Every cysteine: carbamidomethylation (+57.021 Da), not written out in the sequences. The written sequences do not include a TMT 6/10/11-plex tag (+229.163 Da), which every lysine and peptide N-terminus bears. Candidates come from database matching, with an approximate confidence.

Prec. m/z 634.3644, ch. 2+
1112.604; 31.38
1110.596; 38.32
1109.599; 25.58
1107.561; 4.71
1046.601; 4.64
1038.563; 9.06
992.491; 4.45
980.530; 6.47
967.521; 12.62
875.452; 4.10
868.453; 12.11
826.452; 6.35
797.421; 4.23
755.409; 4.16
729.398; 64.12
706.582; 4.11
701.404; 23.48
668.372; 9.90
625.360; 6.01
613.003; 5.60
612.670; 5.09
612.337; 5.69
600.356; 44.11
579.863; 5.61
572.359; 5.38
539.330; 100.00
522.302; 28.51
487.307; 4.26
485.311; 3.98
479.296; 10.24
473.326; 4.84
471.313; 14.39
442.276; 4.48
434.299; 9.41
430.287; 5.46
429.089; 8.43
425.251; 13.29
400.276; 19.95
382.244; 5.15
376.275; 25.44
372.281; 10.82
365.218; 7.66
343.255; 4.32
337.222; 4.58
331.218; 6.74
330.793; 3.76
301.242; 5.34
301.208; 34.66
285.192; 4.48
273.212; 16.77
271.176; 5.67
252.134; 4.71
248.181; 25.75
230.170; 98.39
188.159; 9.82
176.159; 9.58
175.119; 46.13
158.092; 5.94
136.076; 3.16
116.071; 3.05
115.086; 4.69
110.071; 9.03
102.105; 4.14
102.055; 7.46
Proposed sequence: AVAEEPPGLR
Conf.: confident, 99%
Calculated monoisotopic mass: 1266.7135 Da
Precursor mass error: +0.6 ppm
Share of listed intensity explained: 65%
Backbone bonds with an ion: 8 of 9
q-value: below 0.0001
Protein match: ATP-binding cassette sub-family F member 1 (Abcf1, Q6MG08)
Species: Rattus norvegicus
Precursor neutral mass: 1266.714 Da
Residues whose order the peaks leave open: P7-G8
Ions assigned:
1112.604; 31.38 (n/a)
1110.596; 38.32 (n/a)
1109.599; 25.58 (n/a)
1107.561; 4.71 (n/a)
1046.601; 4.64 (n/a)
1038.563; 9.06 (n/a)
992.491; 4.45 (n/a)
980.530; 6.47 (b8+)
967.521; 12.62 (y9+)
875.452; 4.10 (n/a)
868.453; 12.11 (y8+)
826.452; 6.35 (b6+)
797.421; 4.23 (y7+)
755.409; 4.16 (n/a)
729.398; 64.12 (b5+)
706.582; 4.11 (n/a)
701.404; 23.48 (a5+)
668.372; 9.90 (y6+)
625.360; 6.01 (p-H2O++)
613.003; 5.60 (n/a)
612.670; 5.09 (n/a)
612.337; 5.69 (n/a)
600.356; 44.11 (b4+)
579.863; 5.61 (n/a)
572.359; 5.38 (a4+)
539.330; 100.00 (y5+)
522.302; 28.51 (y5-NH3+)
487.307; 4.26 (n/a)
485.311; 3.98 (n/a)
479.296; 10.24 (n/a)
473.326; 4.84 (n/a)
471.313; 14.39 (b3+)
442.276; 4.48 (y4+)
434.299; 9.41 (n/a)
430.287; 5.46 (n/a)
429.089; 8.43 (n/a)
425.251; 13.29 (y4-NH3+)
400.276; 19.95 (b2+)
382.244; 5.15 (n/a)
376.275; 25.44 (n/a)
372.281; 10.82 (a2+)
365.218; 7.66 (int. PPGL)
343.255; 4.32 (n/a)
337.222; 4.58 (n/a)
331.218; 6.74 (n/a)
330.793; 3.76 (n/a)
301.242; 5.34 (n/a)
301.208; 34.66 (b1+)
285.192; 4.48 (n/a)
273.212; 16.77 (a1+)
271.176; 5.67 (y2-NH3+)
252.134; 4.71 (int. PPG)
248.181; 25.75 (n/a)
230.170; 98.39 (cleaved tag)
188.159; 9.82 (n/a)
176.159; 9.58 (n/a)
175.119; 46.13 (y1+)
158.092; 5.94 (y1-NH3+)
136.076; 3.16 (n/a)
116.071; 3.05 (n/a)
115.086; 4.69 (n/a)
110.071; 9.03 (n/a)
102.105; 4.14 (n/a)
102.055; 7.46 (imm. E)

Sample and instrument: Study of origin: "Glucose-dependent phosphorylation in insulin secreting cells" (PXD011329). Sampled organism(s): Rattus norvegicus. Recorded for this sample: strain: INS-1E; material: cell lysate; medium: Krebs-Ringer bicarbonate HEPES buffer; multiplexed conditions: high glucose 16.7 mM and low glucose 2.5 mM at 5, 30 and 60 min. The enzyme used for digestion was trypsin. The spectra were recorded on LTQ Orbitrap Elite.